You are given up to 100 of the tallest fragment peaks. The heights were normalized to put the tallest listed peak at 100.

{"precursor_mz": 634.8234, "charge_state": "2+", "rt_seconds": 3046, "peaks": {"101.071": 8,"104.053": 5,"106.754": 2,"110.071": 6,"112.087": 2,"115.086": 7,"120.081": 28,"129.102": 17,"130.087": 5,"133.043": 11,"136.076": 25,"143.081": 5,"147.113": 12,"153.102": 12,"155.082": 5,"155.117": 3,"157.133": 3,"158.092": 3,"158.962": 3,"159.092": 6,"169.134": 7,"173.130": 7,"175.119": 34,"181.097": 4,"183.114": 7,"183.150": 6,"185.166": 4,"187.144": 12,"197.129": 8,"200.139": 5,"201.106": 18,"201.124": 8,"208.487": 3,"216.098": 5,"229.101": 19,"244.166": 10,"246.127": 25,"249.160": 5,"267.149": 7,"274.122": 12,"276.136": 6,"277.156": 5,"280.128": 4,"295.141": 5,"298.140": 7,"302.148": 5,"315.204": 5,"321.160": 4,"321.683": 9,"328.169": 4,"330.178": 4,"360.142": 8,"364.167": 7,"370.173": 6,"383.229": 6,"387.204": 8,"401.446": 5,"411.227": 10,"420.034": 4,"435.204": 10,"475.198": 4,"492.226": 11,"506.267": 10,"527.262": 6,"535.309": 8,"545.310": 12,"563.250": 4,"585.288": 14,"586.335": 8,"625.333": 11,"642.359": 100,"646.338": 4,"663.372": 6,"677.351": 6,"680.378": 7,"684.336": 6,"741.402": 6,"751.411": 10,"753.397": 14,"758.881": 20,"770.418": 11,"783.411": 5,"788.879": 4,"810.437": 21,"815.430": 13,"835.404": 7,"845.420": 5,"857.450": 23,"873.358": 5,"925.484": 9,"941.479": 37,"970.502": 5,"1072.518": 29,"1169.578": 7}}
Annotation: y8 941.48, y9 1072.52, immonium F 120.08, y7 810.44, y1-H2O 129.10, y10^2 585.29, y1 147.11, immonium Q 101.07, internal-PMM 360.14, y5 535.31, b2 197.13, y10 1169.58, a2 169.13, y6 663.37, immonium M 104.05, y1-NH3 130.09, y6-NH3 646.34, b3 328.17
Proposed peptide: VPMMFQSSTIK
Assignment confidence: confident
Mods: none
Chemical formula: C56H93N13O16S2
Theoretical neutral mass: 1267.6305 Da
Share of listed intensity explained: 24%
Backbone bonds with an ion: 7 of 10
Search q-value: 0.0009
Protein: Corticosteroid-binding globulin (LOC113909702, A0A6J2B4Q0)
Location: 231-241
Taxon: Zalophus californianus
Observed mass: 1267.632 Da
Stretches of unproven order: S7-I10

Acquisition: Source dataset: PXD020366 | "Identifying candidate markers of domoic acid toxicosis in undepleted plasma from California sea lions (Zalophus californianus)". Sampled organism(s): Zalophus californianus. The sample: material: plasma, undepleted. Digest: trypsin. Acquisition was done on Orbitrap Fusion Lumos.